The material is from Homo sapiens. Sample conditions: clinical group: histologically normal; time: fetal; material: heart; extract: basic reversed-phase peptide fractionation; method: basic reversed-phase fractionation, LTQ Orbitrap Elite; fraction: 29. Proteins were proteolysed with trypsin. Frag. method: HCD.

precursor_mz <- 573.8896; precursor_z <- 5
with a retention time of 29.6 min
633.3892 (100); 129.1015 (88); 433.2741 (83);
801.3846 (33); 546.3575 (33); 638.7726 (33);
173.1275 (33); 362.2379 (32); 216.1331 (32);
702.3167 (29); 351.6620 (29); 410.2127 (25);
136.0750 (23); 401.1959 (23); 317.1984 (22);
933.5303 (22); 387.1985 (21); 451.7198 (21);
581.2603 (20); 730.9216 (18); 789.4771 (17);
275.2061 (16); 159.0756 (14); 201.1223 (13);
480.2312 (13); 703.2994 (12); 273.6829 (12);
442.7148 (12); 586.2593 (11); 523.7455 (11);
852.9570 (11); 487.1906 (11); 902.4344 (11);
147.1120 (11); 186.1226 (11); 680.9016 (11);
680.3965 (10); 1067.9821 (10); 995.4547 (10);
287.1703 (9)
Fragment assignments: 147.1120 y1 +K, 275.2061 y2 +K, 362.2379 y3 +S, 433.2741 y4 +A, 546.3575 y5 +L, 273.6829 y5(2+), 633.3892 y6 +S, 317.1984 y6(2+), 789.4771 y8 +GV, 933.5303 y10 +GS, 680.3965 y14(2+), 730.9216 y15(2+) +T, 852.9570 y17(2+) +DE, 216.1331 b2 +SK, 410.2127 b4 +GH, 702.3167 b6 +YE, 351.6620 b6(2+), 801.3846 b7 +V, 401.1959 b7(2+), 902.4344 b8 +T, 451.7198 b8(2+), 480.2312 b9(2+) +G, 523.7455 b10(2+) +S, 581.2603 b11(2+) +D, 638.7726 b12(2+) +D, 703.2994 b13(2+) +E, 995.4547 b19(2+), 129.1015 y1-H2O, 442.7148 b8-H2O(2+), 159.0756 int(TG), 173.1275 int(VT-CO), 186.1226 int(KG), 201.1223 int(VT), 287.1703 int(TGK), 487.1906 int(GHYE), 136.0750 imm Y, 680.9016 y14(2+) iso1
Top hit: SKGHYEVTGSDDETGKLQGSGVSLASKK, high
Elemental formula: C120H197N35O46 | Calculated monoisotopic mass: 2864.4152 Da | Intensity explained: 96% | Bonds covered: 20 of 27 | From protein: Neuroblast differentiation-associated protein AHNAK (AHNAK, Q09666) | Location: 5832-5859 | Species: Homo sapiens